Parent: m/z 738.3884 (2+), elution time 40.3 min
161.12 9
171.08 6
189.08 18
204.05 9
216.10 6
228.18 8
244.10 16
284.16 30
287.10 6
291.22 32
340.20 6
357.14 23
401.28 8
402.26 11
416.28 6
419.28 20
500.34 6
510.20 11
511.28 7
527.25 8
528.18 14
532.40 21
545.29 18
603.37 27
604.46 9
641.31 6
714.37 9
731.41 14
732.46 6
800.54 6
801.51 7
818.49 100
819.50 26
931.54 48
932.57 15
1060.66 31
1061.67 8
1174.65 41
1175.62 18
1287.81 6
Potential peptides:
1. STLNEISQALQSGK [very strong]
Mods: none | Chemical formula: C61H106N18O24 | Error: -0.3 ppm | Intensity explained: 87% | Cleavages seen: 11 of 13 | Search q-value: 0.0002 | Protein's organism: Ruminiclostridium cellulolyticum | Measured neutral mass: 1474.762 Da | Residues whose order the peaks leave open: S1-T2, G13-K14
Fragment annotation:
204.05  y2
291.22  y3
419.28  y4
532.40  y5
603.37  y6
731.41  y7
818.49  y8
931.54  y9
1060.66  y10
1174.65  y11
1287.81  y12
189.08  b2
416.28  b4
545.29  b5
401.28  y4-H2O
402.26  y4-NH3
714.37  y7-NH3
800.54  y8-H2O
801.51  y8-NH3
171.08  b2-H2O
284.16  b3-H2O
527.25  b5-H2O
528.18  b5-NH3
641.31  b6-NH3
161.12  a2
604.46  y6 iso1
732.46  y7 iso1
819.50  y8 iso1
932.57  y9 iso1
1061.67  y10 iso1
1175.62  y11 iso1

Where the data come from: Conditions of this sample: organism: Ruminiclostridium cellulolyticum + Desulfovibrio vulgaris + Methanospirillum hungatei + Methanosaeta concilii; strain: H10 + Hildenborough + JF-1 + GP6; material: cells (quad-culture cell pellet); medium: modified VM medium with 10 g/L cellulose. Enzyme used for proteolysis: trypsin. Fragment spectra were generated by HCD and measured on LTQ Orbitrap Elite. Fragment m/z values are accurate only to about 0.5.